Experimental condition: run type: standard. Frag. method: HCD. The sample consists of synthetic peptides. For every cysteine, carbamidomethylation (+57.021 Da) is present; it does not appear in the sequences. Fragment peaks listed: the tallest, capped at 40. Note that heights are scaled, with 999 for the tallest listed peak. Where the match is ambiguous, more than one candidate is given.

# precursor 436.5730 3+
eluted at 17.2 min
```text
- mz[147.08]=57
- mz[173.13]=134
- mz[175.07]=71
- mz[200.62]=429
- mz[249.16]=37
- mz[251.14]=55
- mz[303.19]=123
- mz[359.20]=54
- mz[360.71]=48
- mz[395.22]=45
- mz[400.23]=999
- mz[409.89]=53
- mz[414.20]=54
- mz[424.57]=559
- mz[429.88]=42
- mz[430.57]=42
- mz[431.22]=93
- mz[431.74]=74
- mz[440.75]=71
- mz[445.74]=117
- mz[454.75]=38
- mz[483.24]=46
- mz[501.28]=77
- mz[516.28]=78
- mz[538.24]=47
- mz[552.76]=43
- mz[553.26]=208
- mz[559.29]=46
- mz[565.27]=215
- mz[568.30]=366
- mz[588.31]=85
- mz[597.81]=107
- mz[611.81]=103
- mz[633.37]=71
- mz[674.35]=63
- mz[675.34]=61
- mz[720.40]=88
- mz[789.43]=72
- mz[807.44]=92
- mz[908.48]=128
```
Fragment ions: 400.23 [y4] | 200.62 [y4^2] | 501.28 [y5 +T] | 251.14 [y5^2] | 588.31 [y6 +S] | 675.34 [y7 +S] | 516.28 [y10^2 +RTV] | 597.81 [y11^2 +Y] | 633.37 [b5] | 720.40 [b6 +S] | 360.71 [b6^2] | 807.44 [b7 +S] | 908.48 [b8 +T] | 454.75 [b8^2] | 789.43 [b7-18] | 395.22 [b7-18^2] | 445.74 [b8-18^2] | 249.16 [a2] | 430.57 [precursor-18^3] | 147.08 [internal-SS-28] | 175.07 [internal-SS]
Proposed peptides:
* LYRTVSSTPGAR | 99%
Molecular formula: C56H94N18O18
Theoretical neutral mass: 1306.6993 Da
Matched intensity: 54%
Order not shown by the fragments: R3-V5, P9-R12